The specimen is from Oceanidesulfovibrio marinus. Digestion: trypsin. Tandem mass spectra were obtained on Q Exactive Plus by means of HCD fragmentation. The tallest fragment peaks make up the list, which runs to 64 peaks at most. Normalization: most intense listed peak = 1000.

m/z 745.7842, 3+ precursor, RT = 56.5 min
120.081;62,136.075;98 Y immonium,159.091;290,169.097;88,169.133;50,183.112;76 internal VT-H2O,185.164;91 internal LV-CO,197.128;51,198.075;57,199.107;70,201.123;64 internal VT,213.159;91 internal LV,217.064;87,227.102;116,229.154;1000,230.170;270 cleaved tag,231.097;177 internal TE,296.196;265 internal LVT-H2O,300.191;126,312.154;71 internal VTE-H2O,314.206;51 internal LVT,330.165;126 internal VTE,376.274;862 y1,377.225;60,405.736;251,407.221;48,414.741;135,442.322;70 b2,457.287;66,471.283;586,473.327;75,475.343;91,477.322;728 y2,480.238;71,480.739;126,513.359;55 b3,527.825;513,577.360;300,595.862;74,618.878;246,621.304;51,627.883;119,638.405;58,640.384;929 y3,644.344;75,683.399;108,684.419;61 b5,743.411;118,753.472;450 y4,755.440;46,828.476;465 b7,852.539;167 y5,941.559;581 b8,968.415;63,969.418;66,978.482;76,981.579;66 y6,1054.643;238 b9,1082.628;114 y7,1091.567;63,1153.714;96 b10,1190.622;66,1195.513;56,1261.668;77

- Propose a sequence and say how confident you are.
  [+229.1629]-VIAGNSGILVTEVLYTK[+229.1629]
Estimated probability: 99%
Other contenders: none in contention

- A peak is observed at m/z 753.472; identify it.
  At m/z 753.472: y4, corresponding to the last 4 residues (LYTK), charge 1+.

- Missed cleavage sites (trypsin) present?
  No missed sites.